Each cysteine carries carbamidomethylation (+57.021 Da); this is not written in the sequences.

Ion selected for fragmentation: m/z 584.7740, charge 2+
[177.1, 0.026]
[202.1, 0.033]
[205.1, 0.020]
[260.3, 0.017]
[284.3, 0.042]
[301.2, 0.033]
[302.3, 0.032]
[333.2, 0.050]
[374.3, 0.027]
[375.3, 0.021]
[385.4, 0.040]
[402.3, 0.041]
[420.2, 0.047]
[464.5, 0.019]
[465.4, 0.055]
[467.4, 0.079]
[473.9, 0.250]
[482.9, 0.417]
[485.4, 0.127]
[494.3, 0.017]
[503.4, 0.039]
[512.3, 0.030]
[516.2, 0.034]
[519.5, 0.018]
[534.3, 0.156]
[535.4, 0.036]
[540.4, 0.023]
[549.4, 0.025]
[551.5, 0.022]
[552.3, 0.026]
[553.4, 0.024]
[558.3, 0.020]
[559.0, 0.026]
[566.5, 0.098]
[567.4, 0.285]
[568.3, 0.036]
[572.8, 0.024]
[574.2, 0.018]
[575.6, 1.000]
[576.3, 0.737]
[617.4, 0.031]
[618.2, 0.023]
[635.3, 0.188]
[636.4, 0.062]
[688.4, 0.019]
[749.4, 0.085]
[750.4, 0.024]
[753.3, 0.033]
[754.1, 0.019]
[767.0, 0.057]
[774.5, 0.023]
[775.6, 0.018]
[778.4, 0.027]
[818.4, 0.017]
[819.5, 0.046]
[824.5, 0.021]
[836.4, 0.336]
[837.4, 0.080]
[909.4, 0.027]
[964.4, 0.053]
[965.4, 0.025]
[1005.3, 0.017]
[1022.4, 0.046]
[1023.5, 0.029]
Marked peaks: [(177.1, "a2"), (205.1, "b2"), (333.2, "b3"), (374.3, "y3"), (402.3, "b4-H2O"), (420.2, "b4"), (473.9, "y8-H2O++"), (482.9, "y8++"), (534.3, "y4 or b5"), (575.6, "prec-H2O++"), (635.3, "y5 or b6"), (749.4, "y6"), (750.4, "y6 M+1"), (778.4, "b7-NH3"), (818.4, "y7-H2O"), (819.5, "y7-NH3"), (836.4, "y7"), (837.4, "y7 M+1"), (909.4, "b8"), (964.4, "y8"), (965.4, "y8 M+1"), (1022.4, "b9"), (1023.5, "b9 M+1")]
Ranked matches:
1) GFQSNTCNLK | near certain, 99%
Modifications: only the fixed ones | Error: -0.7 ppm | Explained intensity: 56% | Cleavages seen: 6 of 9 | Protein match: Neurogenic locus notch-like protein 2 (CGI_10021450, K1QB90) | Residues: 99-108 | Observed mass: 1167.533 Da | Order taken from the database: G1-F2, N5-C7

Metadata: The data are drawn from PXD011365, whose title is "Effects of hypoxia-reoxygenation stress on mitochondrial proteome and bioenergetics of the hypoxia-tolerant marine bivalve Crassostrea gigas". The sample is from Magallana gigas. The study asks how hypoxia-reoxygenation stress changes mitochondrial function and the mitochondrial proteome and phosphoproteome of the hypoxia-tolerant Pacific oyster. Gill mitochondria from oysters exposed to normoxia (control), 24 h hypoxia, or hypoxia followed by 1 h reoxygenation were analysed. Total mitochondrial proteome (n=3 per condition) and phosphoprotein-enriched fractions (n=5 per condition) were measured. Recorded for this sample: material: gill mitochondria; extract: phosphoprotein-enriched mitochondrial proteins. Protein digestion was performed with trypsin. Fragment tolerance: 0.5 m/z.